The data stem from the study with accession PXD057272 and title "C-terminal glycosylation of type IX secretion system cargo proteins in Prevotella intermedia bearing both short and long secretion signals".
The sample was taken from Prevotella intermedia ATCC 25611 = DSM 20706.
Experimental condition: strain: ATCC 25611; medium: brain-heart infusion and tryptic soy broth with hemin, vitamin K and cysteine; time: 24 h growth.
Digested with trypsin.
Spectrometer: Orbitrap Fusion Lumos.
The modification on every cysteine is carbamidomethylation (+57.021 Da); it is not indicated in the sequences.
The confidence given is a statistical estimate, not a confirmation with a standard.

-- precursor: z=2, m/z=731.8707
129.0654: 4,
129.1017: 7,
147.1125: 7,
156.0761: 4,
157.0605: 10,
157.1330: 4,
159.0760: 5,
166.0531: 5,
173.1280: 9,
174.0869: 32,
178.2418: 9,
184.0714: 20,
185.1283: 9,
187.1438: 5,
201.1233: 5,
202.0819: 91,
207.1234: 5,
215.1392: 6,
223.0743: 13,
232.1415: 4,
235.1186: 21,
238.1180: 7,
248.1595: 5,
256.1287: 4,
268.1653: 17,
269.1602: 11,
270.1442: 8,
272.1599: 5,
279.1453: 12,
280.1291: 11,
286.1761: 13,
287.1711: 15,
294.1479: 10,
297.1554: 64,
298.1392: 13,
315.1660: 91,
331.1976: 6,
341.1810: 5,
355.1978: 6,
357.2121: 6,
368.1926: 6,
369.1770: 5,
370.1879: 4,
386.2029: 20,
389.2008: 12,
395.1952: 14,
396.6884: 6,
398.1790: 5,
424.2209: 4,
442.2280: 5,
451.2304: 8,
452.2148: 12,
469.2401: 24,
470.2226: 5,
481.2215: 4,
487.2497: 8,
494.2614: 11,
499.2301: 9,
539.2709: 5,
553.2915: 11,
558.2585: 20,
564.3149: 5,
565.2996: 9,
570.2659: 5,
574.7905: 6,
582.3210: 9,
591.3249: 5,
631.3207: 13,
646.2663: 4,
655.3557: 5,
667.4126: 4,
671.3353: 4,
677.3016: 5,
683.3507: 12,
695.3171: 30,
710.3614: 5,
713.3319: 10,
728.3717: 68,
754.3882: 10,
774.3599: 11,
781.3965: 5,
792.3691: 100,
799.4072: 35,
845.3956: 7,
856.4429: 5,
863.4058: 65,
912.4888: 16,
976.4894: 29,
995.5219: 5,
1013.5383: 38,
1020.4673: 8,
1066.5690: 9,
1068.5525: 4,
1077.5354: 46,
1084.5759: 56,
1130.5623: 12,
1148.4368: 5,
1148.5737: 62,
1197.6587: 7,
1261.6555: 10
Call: NSIATIAPHYTM(+15.99)K
Est. probability: 0.99
Modifications: oxidation on M12 | Formula: C64H103N17O20S | Theoretical neutral mass: 1461.7286 Da | Error: -1.2 ppm | Backbone bonds with an ion: 11 of 12 | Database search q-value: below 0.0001 | Order not fixed by the main ion series: N1-S2
What each peak is:
ion	m/z
y(1)-18	129.1017
y(1)	147.1125
IA-28 internal	157.1330
SI-28 internal	173.1280
a(2)	174.0869
b(2)-18	184.0714
IA internal	185.1283
TI-28 internal	187.1438
SI internal	201.1233
b(2)	202.0819
PH-28 internal	207.1234
TI internal	215.1392
PH internal	235.1186
IAT-18 internal	268.1653
SIA internal	272.1599
IAT internal	286.1761
a(3)	287.1711
y(2)	294.1479
b(3)-18	297.1554
b(3)-17	298.1392
b(3)	315.1660
y(3)-64	331.1976
ATIA internal	357.2121
b(4)-18	368.1926
b(4)-17	369.1770
b(4)	386.2029
y(3)	395.1952
y(6)^2	396.6884
PHY internal	398.1790
b(5)-18	469.2401
b(5)-17	470.2226
b(5)	487.2497
y(4)-64	494.2614
PHYT internal	499.2301
y(9)^2	539.2709
y(4)	558.2585
y(10)^2	574.7905
b(6)-18	582.3210
y(5)-64	631.3207
PHYTM(+15.99) internal	646.2663
y(5)-18	677.3016
y(5)	695.3171
y(6)-64	728.3717
y(6)-18	774.3599
y(6)	792.3691
y(7)-64	799.4072
y(7)-18	845.3956
y(7)	863.4058
y(8)-64	912.4888
y(8)	976.4894
y(9)-64	1013.5383
b(10)	1068.5525
y(9)	1077.5354
y(10)-64	1084.5759
y(10)-18	1130.5623
y(10)	1148.5737
y(11)-64	1197.6587
y(11)	1261.6555